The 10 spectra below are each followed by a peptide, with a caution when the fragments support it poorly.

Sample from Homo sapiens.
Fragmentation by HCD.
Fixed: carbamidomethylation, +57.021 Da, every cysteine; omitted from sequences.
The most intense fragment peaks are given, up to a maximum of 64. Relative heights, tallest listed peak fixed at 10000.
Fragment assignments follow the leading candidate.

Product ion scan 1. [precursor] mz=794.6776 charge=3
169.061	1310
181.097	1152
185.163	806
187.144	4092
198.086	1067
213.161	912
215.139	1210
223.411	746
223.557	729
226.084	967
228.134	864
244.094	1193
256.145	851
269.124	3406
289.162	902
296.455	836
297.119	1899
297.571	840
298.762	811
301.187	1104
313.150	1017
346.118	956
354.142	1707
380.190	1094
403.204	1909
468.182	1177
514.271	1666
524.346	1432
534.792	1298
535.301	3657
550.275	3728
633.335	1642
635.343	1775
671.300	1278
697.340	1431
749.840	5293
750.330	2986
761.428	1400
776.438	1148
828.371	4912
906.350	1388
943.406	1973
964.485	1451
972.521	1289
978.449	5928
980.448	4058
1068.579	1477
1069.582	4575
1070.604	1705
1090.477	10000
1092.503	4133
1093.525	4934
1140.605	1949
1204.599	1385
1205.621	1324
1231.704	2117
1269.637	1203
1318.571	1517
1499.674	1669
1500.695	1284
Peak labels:
169.061	b2-H2O
226.084	b3-H2O
244.094	b3
289.162	y3
403.204	y5
550.275	y6
697.340	y7
943.406	y9
1090.477	y10
Candidate: (+42.01)-GSGSPSFSSPMDIFDMFFGGGGR, fairly confident, 90%
Elemental formula: C105H148N26O34S2
Calculated mass: 2381.0093 Da

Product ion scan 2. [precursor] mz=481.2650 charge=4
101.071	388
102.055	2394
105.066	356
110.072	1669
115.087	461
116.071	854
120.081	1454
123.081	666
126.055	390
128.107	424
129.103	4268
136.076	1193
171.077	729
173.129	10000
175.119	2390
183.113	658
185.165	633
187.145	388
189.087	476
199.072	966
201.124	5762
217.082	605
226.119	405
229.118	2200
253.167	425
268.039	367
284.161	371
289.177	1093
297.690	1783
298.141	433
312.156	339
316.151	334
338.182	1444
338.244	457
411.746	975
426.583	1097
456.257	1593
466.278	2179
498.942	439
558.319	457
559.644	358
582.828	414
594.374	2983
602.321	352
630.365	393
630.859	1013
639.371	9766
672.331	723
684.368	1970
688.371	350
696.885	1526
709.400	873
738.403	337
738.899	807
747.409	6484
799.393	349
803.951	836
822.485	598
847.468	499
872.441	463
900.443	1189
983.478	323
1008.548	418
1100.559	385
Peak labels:
102.055	imm. E
136.076	imm. Y
175.119	y1
189.087	int ES-CO
199.072	int ES-H2O
201.124	a2
217.082	int ES
229.118	b2
289.177	y4-NH3 2+
297.690	y4 2+
298.141	b3-H2O
316.151	b3
338.182	y2
411.746	y6 2+
426.583	y10 3+
456.257	int DIRA
466.278	y3
582.828	y9 2+
594.374	y4
630.365	y10-H2O 2+
630.859	y10-NH3 2+
639.371	y10 2+
688.371	y11-NH3 2+
696.885	y11 2+
709.400	y5
738.403	y12-H2O 2+
738.899	y12-NH3 2+
747.409	y12 2+
803.951	y13 2+
822.485	y6
847.468	y14 2+
1008.548	y8
1100.559	b10
Candidate: VESITDIRADIDKKYR, confident, 99%
Elemental formula: C83H140N24O28
Calculated mass: 1921.0269 Da

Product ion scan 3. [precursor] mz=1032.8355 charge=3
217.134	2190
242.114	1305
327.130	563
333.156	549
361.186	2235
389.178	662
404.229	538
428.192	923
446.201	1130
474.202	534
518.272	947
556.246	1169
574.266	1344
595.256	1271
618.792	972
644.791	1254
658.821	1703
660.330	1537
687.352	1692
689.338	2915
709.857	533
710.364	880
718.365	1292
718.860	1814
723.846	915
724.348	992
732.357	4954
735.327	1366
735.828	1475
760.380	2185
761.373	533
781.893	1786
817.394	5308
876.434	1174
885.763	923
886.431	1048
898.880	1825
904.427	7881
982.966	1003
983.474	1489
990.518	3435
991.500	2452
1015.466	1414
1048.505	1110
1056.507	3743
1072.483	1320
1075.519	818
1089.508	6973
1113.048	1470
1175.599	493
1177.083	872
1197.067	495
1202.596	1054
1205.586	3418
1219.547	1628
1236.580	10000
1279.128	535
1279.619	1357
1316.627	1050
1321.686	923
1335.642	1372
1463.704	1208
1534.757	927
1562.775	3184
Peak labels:
242.114	int SGP
327.130	int PDN
333.156	int FGQ
361.186	int NFV
404.229	y3
474.202	int PDNF
518.272	y4
618.792	y12 2+
687.352	b6
689.338	y6
760.380	y7
817.394	y8
904.427	y9
982.966	y18 2+
983.474	y18 2+ iso1
1015.466	y10-NH3
1056.507	y19 2+
1072.483	y11-NH3
1089.508	y11
1113.048	y20 2+
1177.083	y21 2+
1197.067	y22-NH3 2+
1205.586	y22 2+
1219.547	y12-NH3
1236.580	y12
1279.128	y23 2+
1279.619	y23 2+ iso1
1335.642	y13
Candidate: (+43.01)-VRSGPFGQIFRPDNFVFGQSGAGNNWAK, fairly confident, 90%
Elemental formula: C140H202N42O39
Calculated mass: 3095.5114 Da

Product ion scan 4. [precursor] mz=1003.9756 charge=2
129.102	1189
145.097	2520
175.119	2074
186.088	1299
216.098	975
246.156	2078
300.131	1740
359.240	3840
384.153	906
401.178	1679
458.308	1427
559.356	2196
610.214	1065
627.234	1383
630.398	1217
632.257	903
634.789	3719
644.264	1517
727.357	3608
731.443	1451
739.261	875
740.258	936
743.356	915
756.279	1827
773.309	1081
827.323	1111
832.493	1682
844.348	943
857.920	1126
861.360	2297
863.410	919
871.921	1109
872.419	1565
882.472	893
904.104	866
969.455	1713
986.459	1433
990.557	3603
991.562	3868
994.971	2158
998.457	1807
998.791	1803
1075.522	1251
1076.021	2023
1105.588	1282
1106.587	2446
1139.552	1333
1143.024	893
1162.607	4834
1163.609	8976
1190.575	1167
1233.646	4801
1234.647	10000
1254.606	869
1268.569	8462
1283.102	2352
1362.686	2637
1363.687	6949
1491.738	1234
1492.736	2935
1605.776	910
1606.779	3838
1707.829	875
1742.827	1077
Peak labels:
175.119	y1
186.088	b2
246.156	y2
300.131	b3
359.240	y3
384.153	b4-NH3
401.178	b4
458.308	y4
559.356	y5
627.234	b6-NH3
630.398	y6
644.264	b6
731.443	y7
756.279	b7-NH3
773.309	b7
827.323	b8-NH3
832.493	y8
844.348	b8
990.557	y10
991.562	y10 iso1
994.971	parent-NH3 2+
1105.588	y11
1106.587	y11 iso1
1162.607	y12
1163.609	y12 iso1
1233.646	y13
1234.647	y13 iso1
1362.686	y14
1363.687	y14 iso1
1491.738	y15
1492.736	y15 iso1
1605.776	y16
1606.779	y16 iso1
Candidate: ANNTNEEAGDGTTTATVLAR picked at isotope +1, fairly confident, 90%
Elemental formula: C79H132N26O35
Calculated mass: 2004.9348 Da

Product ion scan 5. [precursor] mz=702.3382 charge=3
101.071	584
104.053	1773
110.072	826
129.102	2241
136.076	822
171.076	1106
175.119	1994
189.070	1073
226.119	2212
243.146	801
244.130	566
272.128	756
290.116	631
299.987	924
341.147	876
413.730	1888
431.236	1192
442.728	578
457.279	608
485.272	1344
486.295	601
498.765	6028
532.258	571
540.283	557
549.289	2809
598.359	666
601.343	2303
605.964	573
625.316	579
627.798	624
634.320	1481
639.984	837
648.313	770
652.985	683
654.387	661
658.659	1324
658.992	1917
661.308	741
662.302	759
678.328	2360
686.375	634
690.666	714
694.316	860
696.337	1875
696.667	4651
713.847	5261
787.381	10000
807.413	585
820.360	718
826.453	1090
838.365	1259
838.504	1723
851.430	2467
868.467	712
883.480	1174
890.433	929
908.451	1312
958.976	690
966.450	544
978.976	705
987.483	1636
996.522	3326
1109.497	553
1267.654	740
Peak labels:
101.071	imm. Q
104.053	imm. M
136.076	imm. Y
175.119	y1
189.070	b2
243.146	int NK
290.116	b3
532.258	b5
658.659	y18 3+
658.992	y18 3+ iso1
661.308	b6-H2O
662.302	b6-NH3
678.328	y12 2+
696.337	parent-H2O 3+
696.667	parent-NH3 3+
713.847	y13 2+
787.381	y14 2+
807.413	y7-NH3
820.360	b8-NH3
851.430	y15 2+
908.451	y16 2+
958.976	y17 2+
978.976	y18-NH3 2+
987.483	y18 2+
Candidate: MGTNKFASQQGMTAYGTRR, fairly confident, 90%
Elemental formula: C87H141N29O28S2
Calculated mass: 2103.9942 Da

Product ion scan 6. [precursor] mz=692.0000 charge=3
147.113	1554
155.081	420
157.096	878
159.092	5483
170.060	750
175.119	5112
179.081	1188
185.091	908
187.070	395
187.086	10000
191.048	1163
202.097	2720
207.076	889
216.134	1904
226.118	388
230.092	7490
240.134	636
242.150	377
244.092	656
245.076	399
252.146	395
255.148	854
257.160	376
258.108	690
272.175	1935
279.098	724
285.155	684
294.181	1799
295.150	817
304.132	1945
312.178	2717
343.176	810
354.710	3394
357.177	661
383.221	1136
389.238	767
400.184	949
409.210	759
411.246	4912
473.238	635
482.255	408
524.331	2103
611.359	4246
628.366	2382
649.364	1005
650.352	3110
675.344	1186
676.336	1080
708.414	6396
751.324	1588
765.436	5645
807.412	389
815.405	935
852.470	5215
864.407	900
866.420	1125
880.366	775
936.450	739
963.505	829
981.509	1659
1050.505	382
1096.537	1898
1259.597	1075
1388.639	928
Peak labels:
155.081	int GP
157.096	int PS-CO
159.092	imm. W
175.119	y1
185.091	int PS
202.097	a1
216.134	int SK
230.092	b1
245.076	int DE
257.160	int KQ
258.108	int QE
279.098	int YD
295.150	y2-NH3
312.178	y2
343.176	b2
354.710	y6 2+
383.221	y7 2+
411.246	y3
473.238	int SKQE
482.255	y9-H2O 2+
524.331	y4
611.359	y5
708.414	y6
765.436	y7
815.405	b6
852.470	y8
866.420	y15 2+
963.505	y9-H2O
981.509	y9
1096.537	y10
1259.597	y11
1388.639	y12
Candidate: (+43.01)-WISKQEYDESGPSIVHR, fairly confident, 90%
Elemental formula: C91H136N26O30
Calculated mass: 2072.9916 Da

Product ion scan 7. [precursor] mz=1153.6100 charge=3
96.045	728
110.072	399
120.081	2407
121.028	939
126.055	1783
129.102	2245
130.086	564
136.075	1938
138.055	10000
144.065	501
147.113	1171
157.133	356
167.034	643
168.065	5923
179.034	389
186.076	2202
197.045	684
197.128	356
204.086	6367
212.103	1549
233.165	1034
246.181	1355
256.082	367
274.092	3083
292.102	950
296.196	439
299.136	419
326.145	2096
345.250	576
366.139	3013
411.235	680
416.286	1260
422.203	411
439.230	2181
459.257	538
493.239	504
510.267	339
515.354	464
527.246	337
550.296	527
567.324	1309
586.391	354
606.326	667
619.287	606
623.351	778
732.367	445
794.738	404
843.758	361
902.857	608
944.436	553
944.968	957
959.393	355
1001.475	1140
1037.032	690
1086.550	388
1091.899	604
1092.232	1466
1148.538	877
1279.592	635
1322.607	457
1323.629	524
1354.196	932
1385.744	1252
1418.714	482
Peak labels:
120.081	imm. F
129.102	y1-H2O
130.086	y1-NH3
136.075	imm. Y
147.113	y1
157.133	a2
246.181	y2
345.250	y3
416.286	y4
493.239	b5-NH3
510.267	b5
515.354	y5
586.391	y6
606.326	b6-NH3
623.351	b6
1037.032	b19 2+
1091.899	y29 3+
1092.232	y29 3+ iso1
1354.196	y24 2+
1385.744	y12
Candidate: LAPNNLKPVVAEFYGSKEDPQTFYYAVAVVK picked at isotope +1, fairly confident, 90%
Elemental formula: C163H245N37O46
Calculated mass: 3456.7969 Da

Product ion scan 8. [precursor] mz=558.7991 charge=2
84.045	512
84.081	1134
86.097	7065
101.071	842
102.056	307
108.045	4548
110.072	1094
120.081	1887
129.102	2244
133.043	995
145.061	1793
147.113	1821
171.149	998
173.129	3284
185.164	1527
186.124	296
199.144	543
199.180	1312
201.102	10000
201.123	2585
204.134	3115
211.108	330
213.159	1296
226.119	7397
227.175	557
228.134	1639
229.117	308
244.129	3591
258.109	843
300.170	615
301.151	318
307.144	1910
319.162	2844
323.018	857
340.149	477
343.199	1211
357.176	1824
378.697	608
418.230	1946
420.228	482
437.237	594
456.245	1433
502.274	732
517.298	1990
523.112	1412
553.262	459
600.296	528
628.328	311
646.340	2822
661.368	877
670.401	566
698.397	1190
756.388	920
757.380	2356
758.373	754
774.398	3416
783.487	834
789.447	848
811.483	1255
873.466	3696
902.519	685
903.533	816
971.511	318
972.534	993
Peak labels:
84.045	imm. E-H2O
84.081	imm. K-NH3
101.071	imm. Q
102.056	imm. E
129.102	y1-H2O
145.061	b1
147.113	y1
186.124	y2-H2O
204.134	y2
226.119	b2-H2O
244.129	b2
301.151	y3-H2O
319.162	y3
343.199	b3
357.176	int VQE
378.697	y7-H2O 2+
418.230	y4
437.237	y8 2+
456.245	int VVQE
517.298	y5
600.296	b5
628.328	y6-H2O
646.340	y6
756.388	y7-H2O
774.398	y7
873.466	y8
972.534	y9
Candidate: (+43.01)-TVVQEVVDGK, confident, 99%
Elemental formula: C47H81N13O18
Calculated mass: 1115.5823 Da

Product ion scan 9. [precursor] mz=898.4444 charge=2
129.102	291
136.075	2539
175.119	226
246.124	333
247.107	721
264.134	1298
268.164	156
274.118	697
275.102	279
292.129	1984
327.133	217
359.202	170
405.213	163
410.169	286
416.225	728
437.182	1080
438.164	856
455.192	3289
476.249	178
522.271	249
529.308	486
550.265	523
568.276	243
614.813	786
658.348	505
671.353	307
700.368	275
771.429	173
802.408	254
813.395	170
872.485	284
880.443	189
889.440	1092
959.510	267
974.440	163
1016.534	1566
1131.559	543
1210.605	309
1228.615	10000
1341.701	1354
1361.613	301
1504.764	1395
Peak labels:
136.075	imm. Y
175.119	y1
264.134	a2
268.164	int IGP
274.118	b2-H2O
275.102	b2-NH3
292.129	b2
327.133	int YY
359.202	y3
416.225	y4
437.182	b3-H2O
438.164	b3-NH3
455.192	b3
529.308	y5
550.265	b4-H2O
568.276	b4
614.813	y12 2+
658.348	y6
671.353	y13 2+
771.429	y7
872.485	y8
889.440	parent-H2O 2+
959.510	y9
1016.534	y10
1131.559	y11
1210.605	y12-H2O
1228.615	y12
1341.701	y13
1504.764	y14
Candidate: QYYLPDGSTIEIGPSR, confident, 99%
Elemental formula: C80H122N20O27
Calculated mass: 1794.8788 Da

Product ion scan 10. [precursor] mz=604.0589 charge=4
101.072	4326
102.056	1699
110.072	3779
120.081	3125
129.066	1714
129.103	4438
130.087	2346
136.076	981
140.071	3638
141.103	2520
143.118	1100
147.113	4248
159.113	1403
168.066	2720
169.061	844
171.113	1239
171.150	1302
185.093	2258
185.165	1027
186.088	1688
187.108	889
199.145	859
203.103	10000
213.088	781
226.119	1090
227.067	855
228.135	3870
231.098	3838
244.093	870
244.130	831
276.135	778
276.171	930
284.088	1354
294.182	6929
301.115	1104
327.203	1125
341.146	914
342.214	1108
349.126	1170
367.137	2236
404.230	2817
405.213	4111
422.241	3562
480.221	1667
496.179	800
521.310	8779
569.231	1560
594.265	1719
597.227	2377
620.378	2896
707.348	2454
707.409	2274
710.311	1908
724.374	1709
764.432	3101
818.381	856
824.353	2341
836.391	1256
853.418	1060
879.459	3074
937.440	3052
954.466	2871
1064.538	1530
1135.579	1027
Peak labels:
101.072	imm. Q
102.056	imm. E
110.072	imm. H
120.081	imm. F
129.066	int AG
129.103	y1-H2O
130.087	y1-NH3
143.118	int VA-CO
147.113	y1
159.113	int SV-CO
171.113	int VA
171.150	int VV-CO
186.088	int GQ
187.108	int SV
199.145	int VV
203.103	a2
213.088	b2-H2O
226.119	int GSV-H2O
228.135	int IN
231.098	b2
244.093	int EN
244.130	int GSV
276.135	int QF
276.171	y2-H2O
294.182	y2
301.115	int GQD
327.203	int VVQ
367.137	int NDH
404.230	y3-H2O
405.213	y3-NH3
422.241	y3
480.221	int NDHI
521.310	y4
620.378	y5
707.348	b20 3+
707.409	y6
764.432	y7
824.353	b7
879.459	y8
1064.538	y10
1135.579	y11
Candidate: TENNDHINLKVAGQDGSVVQFK, tentative, 50%; alternatively TENNN(+0.98)HINLKVAGQDGSVVQFK, doubtful, 15%; alternatively TENN(+0.98)NHINLKVAGQDGSVVQFK, doubtful, 15%; alternatively TEN(+0.98)NNHINLKVAGQDGSVVQFK, doubtful, 10%